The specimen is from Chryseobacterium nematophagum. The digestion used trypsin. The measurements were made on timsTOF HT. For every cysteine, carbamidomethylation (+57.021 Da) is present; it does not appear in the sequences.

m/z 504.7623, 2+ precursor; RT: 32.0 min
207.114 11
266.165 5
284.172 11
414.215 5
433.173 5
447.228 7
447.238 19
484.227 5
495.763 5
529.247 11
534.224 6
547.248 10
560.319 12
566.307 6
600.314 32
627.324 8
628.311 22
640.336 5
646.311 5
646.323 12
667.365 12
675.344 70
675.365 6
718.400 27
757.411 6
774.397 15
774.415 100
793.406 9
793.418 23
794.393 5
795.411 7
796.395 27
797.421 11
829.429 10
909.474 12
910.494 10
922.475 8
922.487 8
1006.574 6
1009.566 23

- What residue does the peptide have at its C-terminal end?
  Lysine, symbol K.

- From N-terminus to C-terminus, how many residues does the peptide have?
  Peptide length = 8 residues.

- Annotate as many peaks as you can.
  284.17 is y_2 | 447.24 is y_3 | 560.32 is y_4 | 675.34 is y_5 | 774.42 is y_6 | 207.11 is a_2 | 414.22 is LYH internal

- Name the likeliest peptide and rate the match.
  {"SFVDLYHK": "99%"}

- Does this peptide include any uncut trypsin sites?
  The peptide contains none.

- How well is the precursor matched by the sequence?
  Taking 504.7611 as the calculated m/z, the error equals +2.4 ppm.

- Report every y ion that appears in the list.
  y2, y3, y4, y5 and y6.